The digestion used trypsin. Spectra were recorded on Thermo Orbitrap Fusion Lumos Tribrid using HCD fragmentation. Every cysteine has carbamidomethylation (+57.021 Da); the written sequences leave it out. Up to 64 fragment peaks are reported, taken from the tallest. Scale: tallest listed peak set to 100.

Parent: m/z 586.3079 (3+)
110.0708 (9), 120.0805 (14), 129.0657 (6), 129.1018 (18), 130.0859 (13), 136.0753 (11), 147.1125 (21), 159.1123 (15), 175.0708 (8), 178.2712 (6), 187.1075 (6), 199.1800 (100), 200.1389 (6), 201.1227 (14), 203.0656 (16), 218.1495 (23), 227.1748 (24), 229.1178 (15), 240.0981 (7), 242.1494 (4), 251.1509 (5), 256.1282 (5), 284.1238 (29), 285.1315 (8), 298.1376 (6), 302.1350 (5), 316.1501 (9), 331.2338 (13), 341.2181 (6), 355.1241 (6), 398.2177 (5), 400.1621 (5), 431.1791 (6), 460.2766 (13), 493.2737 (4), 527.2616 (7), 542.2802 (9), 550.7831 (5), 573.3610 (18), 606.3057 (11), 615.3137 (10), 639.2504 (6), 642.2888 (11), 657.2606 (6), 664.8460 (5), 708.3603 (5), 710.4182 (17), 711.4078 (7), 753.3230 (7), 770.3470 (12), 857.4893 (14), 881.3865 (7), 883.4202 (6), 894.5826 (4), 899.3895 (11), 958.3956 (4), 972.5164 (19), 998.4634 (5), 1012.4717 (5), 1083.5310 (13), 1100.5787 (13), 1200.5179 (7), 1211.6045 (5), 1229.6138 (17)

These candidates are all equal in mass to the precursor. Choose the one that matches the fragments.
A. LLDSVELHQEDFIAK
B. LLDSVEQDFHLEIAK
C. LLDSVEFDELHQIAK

B fits best. Matched ions (b and y): 10 for A, 15 for B and 10 for C.

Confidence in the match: 99%
Fragment annotation: 110.0708 is imm. H, 120.0805 is imm. F, 129.1018 is y(1)-H2O+, 130.0859 is y(1)-NH3+, 147.1125 is y(1)+, 159.1123 is int. SV-CO, 175.0708 is int. DS-CO, 187.1075 is int. SV, 199.1800 is a(2)+, 200.1389 is y(2)-H2O+, 201.1227 is y(2)-NH3+, 203.0656 is int. DS, 218.1495 is y(2)+, 227.1748 is b(2)+, 229.1178 is int. LD, 251.1509 is int. HL, 284.1238 is int. DSV-H2O, 298.1376 is int. LDS-H2O, 302.1350 is int. DSV, 316.1501 is int. LDS, 331.2338 is y(3)+, 398.2177 is int. FHL, 400.1621 is int. DFH, 431.1791 is int. DSVE, 460.2766 is y(4)+, 493.2737 is int. HLEI, 527.2616 is int. FHLE, 542.2802 is y(9)-NH3++, 550.7831 is y(9)++, 573.3610 is y(5)+, 606.3057 is y(10)-H2O++, 615.3137 is y(10)++, 664.8460 is y(11)++, 708.3603 is y(12)++, 710.4182 is y(6)+, 857.4893 is y(7)+, 972.5164 is y(8)+, 1100.5787 is y(9)+, 1211.6045 is y(10)-H2O+, 1229.6138 is y(10)+